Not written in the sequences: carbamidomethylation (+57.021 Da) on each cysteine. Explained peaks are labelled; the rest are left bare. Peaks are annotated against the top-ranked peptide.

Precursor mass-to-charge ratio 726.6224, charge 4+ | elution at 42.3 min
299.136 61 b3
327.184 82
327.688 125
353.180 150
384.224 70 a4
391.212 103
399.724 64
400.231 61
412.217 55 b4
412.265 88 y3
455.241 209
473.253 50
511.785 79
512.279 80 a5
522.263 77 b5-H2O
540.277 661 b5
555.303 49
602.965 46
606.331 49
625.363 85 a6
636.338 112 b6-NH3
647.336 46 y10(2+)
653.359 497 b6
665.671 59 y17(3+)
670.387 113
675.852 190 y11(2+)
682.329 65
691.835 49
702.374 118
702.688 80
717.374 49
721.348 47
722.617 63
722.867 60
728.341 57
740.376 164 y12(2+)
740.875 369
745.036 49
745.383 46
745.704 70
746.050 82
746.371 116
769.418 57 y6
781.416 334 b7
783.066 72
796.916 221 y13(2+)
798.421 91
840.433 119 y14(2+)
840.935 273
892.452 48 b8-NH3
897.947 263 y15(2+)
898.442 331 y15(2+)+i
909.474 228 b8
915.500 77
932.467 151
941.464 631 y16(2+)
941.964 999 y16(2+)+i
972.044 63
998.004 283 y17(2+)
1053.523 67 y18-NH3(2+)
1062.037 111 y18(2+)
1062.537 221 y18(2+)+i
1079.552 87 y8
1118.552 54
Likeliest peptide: PNSLQLQQLSDSLEGTLFYDELHKK
Chance of being right: 99%
Calculated mass: 2902.4713 Da
Precursor error: -3.7 ppm
Measured neutral mass: 2902.460 Da
Residues the ladder does not order: P1-S3, T16-L17, F18-Y19, D20-L22, H23-K25

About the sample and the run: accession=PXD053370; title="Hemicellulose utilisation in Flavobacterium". The material is from Flavobacterium sp. F52. Experimental condition: strain: DSM2064 (UW101); material: whole cells; medium: minimal A medium with xyloglucan. Cleavage enzyme: trypsin. Mass spectrometer: Orbitrap Fusion.